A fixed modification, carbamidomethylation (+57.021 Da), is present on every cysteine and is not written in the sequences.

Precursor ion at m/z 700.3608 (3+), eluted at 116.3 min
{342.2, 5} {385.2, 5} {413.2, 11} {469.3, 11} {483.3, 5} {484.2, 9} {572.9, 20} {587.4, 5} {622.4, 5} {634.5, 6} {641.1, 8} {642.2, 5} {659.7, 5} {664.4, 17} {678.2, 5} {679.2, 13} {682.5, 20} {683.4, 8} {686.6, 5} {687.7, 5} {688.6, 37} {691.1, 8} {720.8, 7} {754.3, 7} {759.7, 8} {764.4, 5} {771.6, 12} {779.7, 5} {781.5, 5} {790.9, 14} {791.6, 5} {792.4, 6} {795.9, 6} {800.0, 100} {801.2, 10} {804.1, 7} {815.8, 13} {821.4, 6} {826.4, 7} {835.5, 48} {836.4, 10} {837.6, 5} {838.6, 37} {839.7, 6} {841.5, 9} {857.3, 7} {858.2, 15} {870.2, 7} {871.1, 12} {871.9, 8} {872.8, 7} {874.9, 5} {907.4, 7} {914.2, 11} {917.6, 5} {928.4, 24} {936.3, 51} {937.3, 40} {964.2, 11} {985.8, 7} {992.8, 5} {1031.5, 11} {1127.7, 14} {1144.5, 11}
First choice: QDDAAGTLYNIVGFQTHLK[Label:13C(6)15N(2)]
Conf.: 0.99
Close rivals: none in contention
Mods: a heavy SILAC label on K19
Calculated monoisotopic mass: 2098.0575 Da
Mass error: +1.5 ppm
Intensity explained: 47%
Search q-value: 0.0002
Protein: Methylenetetrahydrofolate--tRNA-(uracil-5-)-methyltransferase TrmFO (trmFO, A6QGF1)
Location: 266-284
Protein's organism: Staphylococcus aureus
Measured neutral mass: 2098.061 Da
Peaks accounted for:
* 342.2 = b3-NH3
* 413.2 = b4-NH3
* 469.3 = y8++
* 483.3 = b5-H2O
* 484.2 = b5-NH3
* 572.9 = b11-H2O++
* 634.5 = y5
* 664.4 = y11++
* 754.3 = b8-H2O
* 771.6 = y13++
* 781.5 = y6
* 790.9 = y14-H2O++
* 800.0 = y14++
* 835.5 = y15++
* 838.6 = y7
* 839.7 = y7 isotope
* 871.1 = y16++
* 928.4 = y17++
* 964.2 = b18-H2O++
* 1031.5 = b10-H2O
* 1144.5 = b11-H2O

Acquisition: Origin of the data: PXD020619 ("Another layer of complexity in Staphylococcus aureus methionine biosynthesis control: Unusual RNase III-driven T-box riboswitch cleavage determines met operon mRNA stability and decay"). Organism of origin: Staphylococcus aureus subsp. aureus str. Newman. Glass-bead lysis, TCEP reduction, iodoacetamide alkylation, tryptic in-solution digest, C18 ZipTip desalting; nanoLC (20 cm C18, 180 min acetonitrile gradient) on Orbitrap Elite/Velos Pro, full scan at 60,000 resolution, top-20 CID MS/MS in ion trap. The peptides result from digestion with trypsin. Frag. method: CID. Fragment masses are of low resolution, good to about 0.5 m/z.